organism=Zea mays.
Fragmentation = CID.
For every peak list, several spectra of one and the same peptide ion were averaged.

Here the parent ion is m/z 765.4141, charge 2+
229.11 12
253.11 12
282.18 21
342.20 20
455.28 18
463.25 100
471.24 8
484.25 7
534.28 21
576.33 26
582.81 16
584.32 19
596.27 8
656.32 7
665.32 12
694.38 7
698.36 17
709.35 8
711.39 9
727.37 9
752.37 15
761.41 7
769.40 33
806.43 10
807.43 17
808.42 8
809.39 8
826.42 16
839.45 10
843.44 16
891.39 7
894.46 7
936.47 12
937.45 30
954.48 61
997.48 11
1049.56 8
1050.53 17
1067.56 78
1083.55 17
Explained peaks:
253.11 → y2+
463.25 → y4+
576.33 → y5+
761.41 → y7+
229.11 → b2+
342.20 → b3+
455.28 → b4+
584.32 → b5+
698.36 → b6+
769.40 → b7+
826.42 → b8+
954.48 → b9+
1067.56 → b10+
752.37 → b7-NH3+
808.42 → b8-H2O+
809.39 → b8-NH3+
936.47 → b9-H2O+
937.45 → b9-NH3+
1049.56 → b10-H2O+
1050.53 → b10-NH3+
282.18 → internal-PLA
Suggested sequence: VEILENAGQLPLAY, 99%
Calculated mass: 1528.8137 Da
Bond coverage: 10 of 13
Residues the ladder does not order: V1-E2, P11-L12, A13-Y14